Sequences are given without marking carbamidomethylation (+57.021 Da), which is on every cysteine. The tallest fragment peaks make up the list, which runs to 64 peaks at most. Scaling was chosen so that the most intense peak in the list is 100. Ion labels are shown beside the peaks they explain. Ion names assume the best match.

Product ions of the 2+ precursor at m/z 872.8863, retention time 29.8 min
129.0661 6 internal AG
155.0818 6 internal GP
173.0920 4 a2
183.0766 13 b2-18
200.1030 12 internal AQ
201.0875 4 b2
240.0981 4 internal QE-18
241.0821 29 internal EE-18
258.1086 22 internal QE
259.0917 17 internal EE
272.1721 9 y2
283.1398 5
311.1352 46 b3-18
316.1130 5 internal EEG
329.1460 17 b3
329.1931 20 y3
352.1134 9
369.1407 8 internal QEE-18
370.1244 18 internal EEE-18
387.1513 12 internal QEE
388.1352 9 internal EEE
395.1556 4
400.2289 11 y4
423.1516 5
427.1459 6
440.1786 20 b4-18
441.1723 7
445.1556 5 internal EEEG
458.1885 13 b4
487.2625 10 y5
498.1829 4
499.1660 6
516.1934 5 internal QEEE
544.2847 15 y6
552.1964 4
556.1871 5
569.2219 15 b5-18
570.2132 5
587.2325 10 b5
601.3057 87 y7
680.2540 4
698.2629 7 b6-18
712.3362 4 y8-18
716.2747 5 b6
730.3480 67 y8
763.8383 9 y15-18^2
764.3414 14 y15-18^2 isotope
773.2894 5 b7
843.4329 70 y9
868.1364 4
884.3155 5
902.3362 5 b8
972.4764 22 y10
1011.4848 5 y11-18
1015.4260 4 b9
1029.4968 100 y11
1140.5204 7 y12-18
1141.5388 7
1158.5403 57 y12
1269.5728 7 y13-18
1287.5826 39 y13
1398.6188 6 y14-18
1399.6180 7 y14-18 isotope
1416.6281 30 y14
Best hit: EAQEEEGELEGGSAGPR (prob. 0.99)
Mods: none | Chemical formula: C69H109N21O32 | Calculated mass: 1743.7548 Da | Bonds covered: 14 of 16 | Protein match: EF-hand calcium-binding domain-containing protein 4A (CRACR2B, Q8N4Y2) | Taxon: Homo sapiens

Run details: organism=Homo sapiens. Spectra were acquired by HCD fragmentation.